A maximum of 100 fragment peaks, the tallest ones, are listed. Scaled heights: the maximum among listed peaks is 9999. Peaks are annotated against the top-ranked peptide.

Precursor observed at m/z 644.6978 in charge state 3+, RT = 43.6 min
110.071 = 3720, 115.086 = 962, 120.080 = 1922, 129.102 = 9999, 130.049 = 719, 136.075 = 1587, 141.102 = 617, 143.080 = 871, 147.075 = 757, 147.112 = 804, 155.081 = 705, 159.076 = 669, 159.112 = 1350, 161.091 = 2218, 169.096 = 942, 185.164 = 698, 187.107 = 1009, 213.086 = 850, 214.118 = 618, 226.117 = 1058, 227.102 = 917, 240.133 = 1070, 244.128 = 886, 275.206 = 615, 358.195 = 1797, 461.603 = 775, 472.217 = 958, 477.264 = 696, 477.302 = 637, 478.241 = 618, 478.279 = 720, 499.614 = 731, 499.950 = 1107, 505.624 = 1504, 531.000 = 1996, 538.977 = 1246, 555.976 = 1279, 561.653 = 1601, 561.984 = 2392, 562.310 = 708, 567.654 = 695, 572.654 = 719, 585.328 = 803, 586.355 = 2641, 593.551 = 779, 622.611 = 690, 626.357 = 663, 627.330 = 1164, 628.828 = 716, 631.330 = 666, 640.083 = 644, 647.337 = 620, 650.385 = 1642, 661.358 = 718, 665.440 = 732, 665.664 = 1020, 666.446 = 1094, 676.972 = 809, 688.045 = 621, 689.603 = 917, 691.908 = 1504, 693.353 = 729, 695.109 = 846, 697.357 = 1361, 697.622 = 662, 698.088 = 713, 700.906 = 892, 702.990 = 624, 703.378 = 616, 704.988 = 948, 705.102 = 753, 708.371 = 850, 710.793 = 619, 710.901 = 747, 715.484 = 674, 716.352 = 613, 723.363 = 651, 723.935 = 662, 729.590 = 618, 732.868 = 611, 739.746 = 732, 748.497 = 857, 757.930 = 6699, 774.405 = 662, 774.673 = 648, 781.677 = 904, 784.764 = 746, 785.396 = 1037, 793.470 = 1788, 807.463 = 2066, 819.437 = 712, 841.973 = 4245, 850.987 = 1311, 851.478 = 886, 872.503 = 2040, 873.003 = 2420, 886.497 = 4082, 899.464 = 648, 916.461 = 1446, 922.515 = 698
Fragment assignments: y2 161.09, b9++ 586.36, b10++ 650.39, b11++ 700.91, b12++ 757.93, b13++ 807.46, b14++ 850.99, b15++ 886.50, y2-H2O 143.08, y3-H2O 214.12, b11-H2O++ 691.91, b14-H2O++ 841.97, imm F 120.08
Hits:
1. RKKRNFILDQTNVSAAA - highly likely
PTMs: none
Molecular formula: C83H142N28O25
Precursor error: +0.8 ppm
Share of listed intensity explained: 25%
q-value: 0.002
Taxon: Homo sapiens
Observed mass: 1931.072 Da

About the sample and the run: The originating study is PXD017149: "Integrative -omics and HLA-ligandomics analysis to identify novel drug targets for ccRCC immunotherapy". organism=Homo sapiens. Experimental condition: material: tumor tissue; clinical group: clear cell renal cell carcinoma; extract: HLA class II peptides (Tü39 and L243 immunoprecipitation). No protease step here; the peptides were measured undigested. Spectra were acquired by HCD fragmentation; the instrument was LTQ Orbitrap.